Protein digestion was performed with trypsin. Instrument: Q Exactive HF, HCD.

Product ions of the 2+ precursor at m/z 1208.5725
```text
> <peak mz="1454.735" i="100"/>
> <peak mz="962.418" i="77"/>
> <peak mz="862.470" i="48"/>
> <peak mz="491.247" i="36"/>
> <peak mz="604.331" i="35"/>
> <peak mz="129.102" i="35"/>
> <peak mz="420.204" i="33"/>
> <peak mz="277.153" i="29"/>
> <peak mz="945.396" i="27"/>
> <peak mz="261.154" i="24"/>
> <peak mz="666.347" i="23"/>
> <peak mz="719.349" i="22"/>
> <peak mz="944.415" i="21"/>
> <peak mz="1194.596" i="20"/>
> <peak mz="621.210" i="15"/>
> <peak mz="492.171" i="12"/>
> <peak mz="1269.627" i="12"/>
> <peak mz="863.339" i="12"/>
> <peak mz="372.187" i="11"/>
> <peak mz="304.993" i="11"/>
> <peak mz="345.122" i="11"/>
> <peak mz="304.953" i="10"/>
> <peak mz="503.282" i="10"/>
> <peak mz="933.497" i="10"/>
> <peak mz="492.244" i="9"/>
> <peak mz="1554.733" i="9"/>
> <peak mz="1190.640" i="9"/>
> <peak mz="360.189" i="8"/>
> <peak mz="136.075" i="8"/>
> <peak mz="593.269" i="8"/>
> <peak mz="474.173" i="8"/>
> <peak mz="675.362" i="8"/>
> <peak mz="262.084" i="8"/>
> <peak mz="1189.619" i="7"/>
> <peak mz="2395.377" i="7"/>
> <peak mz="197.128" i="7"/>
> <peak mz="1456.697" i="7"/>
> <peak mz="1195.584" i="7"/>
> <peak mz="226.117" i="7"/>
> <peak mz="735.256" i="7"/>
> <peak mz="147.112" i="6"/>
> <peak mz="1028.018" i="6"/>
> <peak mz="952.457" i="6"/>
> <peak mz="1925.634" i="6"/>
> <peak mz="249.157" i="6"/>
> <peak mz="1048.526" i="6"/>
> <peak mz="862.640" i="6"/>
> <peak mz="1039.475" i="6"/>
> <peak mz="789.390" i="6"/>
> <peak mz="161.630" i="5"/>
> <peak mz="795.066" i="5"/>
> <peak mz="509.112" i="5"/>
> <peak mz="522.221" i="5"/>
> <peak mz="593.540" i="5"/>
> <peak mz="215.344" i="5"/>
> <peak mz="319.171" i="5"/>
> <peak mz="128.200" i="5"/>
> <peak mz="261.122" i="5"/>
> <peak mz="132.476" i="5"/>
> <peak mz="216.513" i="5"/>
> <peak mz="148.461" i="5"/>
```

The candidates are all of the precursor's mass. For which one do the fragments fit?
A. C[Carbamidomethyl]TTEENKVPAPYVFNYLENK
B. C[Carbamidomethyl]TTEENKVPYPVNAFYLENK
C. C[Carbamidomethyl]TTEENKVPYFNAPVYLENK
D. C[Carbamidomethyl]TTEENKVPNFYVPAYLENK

Candidate C. Matched b and y ion counts: 11 for A, 12 for B, 14 for C and 12 for D.

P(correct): 99%
Ion assignments:
129.10: y1-H2O
136.08: immonium Y
147.11: y1
197.13: VP internal
249.16: YL-CO internal
261.12: PY internal
261.15: y2
262.08: b2
277.15: YL internal
345.12: b3-H2O
360.19: VPY internal
372.19: y3-H2O
474.17: b4-H2O
492.17: b4
503.28: y4
593.27: PYFNA internal
621.21: b5
666.35: y5
719.35: y12-NH3++
735.26: b6
862.47: y7
863.34: b7
933.50: y8
944.42: b8-H2O
945.40: b8-NH3
962.42: b8
1194.60: y10
1454.74: y12